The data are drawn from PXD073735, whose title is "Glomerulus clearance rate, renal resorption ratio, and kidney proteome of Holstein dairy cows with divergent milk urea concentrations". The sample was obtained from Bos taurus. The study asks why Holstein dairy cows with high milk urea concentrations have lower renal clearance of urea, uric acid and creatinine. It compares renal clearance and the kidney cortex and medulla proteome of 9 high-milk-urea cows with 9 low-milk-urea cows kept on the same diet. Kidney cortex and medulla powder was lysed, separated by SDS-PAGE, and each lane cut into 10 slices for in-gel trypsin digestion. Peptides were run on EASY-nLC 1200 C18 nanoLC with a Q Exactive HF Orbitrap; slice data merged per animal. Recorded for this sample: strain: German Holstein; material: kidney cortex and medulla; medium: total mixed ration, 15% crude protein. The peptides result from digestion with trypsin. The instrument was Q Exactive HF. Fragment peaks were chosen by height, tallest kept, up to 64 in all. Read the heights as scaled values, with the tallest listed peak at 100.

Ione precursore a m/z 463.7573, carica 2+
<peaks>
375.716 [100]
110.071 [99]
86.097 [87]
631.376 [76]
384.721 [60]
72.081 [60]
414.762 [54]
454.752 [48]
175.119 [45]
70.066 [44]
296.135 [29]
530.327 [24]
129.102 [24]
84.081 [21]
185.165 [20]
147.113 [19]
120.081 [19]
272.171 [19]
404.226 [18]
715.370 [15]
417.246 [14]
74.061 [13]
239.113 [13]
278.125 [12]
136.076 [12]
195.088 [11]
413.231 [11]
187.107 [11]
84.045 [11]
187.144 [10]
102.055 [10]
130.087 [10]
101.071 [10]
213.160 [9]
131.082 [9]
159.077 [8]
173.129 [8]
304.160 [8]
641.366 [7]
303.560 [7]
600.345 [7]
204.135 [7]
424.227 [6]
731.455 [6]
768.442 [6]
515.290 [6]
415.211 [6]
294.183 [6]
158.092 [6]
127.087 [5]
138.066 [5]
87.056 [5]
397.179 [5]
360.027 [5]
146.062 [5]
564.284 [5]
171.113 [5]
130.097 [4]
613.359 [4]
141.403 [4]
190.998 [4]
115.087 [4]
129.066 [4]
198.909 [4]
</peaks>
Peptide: TGHTLLER 0.99
PTMs: none
Monoisotopic mass: 925.4981 Da
Precursor error: +2.1 ppm
Matched intensity: 60%
Backbone bonds with an ion: 7 of 7
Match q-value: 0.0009
Protein: Malonate--CoA ligase ACSF3, mitochondrial (ACSF3, Q58DN7)
Position in protein: 348-355
Measured neutral mass: 925.500 Da
Fragment annotation: 74.06 a1, 84.05 Imm-E-H2O, 86.10 Imm-L/I, 102.06 Imm-E, 110.07 Imm-H, 131.08 a2, 158.09 y1-NH3, 159.08 b2, 175.12 y1, 195.09 GH internal, 239.11 HT internal, 278.13 b3-H2O, 296.14 b3, 304.16 y2, 375.72 y6-H2O^2, 384.72 y6^2, 397.18 b4, 404.23 y7-H2O^2, 413.23 y7^2, 417.25 y3, 454.75 precursor-H2O^2, 530.33 y4, 613.36 y5-H2O, 631.38 y5, 768.44 y6